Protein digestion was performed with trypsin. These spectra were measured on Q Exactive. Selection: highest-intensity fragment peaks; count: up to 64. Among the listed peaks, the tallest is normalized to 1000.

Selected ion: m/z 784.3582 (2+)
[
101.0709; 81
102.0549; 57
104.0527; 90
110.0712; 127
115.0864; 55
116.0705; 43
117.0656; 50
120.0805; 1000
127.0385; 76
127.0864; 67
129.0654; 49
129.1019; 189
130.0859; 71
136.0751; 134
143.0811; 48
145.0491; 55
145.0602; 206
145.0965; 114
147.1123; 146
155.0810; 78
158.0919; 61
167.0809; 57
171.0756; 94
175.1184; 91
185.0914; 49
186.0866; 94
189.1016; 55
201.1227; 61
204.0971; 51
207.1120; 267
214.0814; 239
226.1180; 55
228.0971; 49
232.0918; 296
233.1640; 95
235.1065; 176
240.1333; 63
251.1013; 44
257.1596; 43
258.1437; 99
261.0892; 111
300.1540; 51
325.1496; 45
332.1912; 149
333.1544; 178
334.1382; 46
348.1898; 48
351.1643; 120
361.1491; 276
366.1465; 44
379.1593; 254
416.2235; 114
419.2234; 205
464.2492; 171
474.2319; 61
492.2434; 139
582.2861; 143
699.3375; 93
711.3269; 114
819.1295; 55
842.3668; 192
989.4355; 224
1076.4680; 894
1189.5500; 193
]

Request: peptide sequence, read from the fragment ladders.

Precursor: m/z 784.3582; charge: 2+; neutral mass: 1566.702 Da.

y ladder as read from the C-terminus, with water plus a proton (19.018) as the base:
y1 147.1123: +128.0945 = K
y3 332.1912: +185.0789 = a gap, perhaps A + N, or G + Q
y4 419.2234: +87.0322 = S
y5 582.2861: +163.0627 = Y
y6 711.3269: +129.0408 = E
y7 842.3668: +131.0399 = M
y8 989.4355: +147.0687 = F
y9 1076.4680: +87.0325 = S
y10 1189.5500: +113.0820 = L/I
Last y ion to whole peptide (MH+): 378.16 = an open gap

b ions: N-terminus first, starting mass one proton (1.007):
b2 145.0602: +144.0529 = a gap, perhaps G + S
b3 232.0918: +87.0316 = S
b4 379.1593: +147.0675 = F
b5 492.2434: +113.0841 = L/I

Result: [144.0529]SFLSFMEYS[185.0789]K, incomplete where a mass is shown. Read L as L or I.

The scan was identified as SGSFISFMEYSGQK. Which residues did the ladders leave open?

144.0529: SG, 144.053 by calculation
185.0789: GQ, 185.080 by calculation
The peptide's calculated mass is 1566.702 Da.

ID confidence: confident
Ion assignments:
120.0805 → imm F
1076.4680 → y9
232.0918 → b3
361.1491 → b4-H2O
207.1120 → internal SF-CO
379.1593 → b4
214.0814 → b3-H2O
989.4355 → y8
145.0602 → b2
419.2234 → y4
1189.5500 → y10
842.3668 → y7
129.1019 → y1-H2O
235.1065 → internal SF
464.2492 → a5
332.1912 → y3
147.1123 → y1
582.2861 → y5
492.2434 → b5
136.0751 → imm Y
351.1643 → a4
711.3269 → y6
261.0892 → internal ME
258.1437 → y2-NH3
186.0866 → internal GQ
104.0527 → imm M
101.0709 → imm Q
130.0859 → y1-NH3
474.2319 → b5-H2O
158.0919 → internal GQ-CO
201.1227 → internal IS
102.0549 → imm E
204.0971 → a3
117.0656 → a2
348.1898 → internal SFI
251.1013 → internal YS
366.1465 → internal SFM
257.1596 → y2-H2O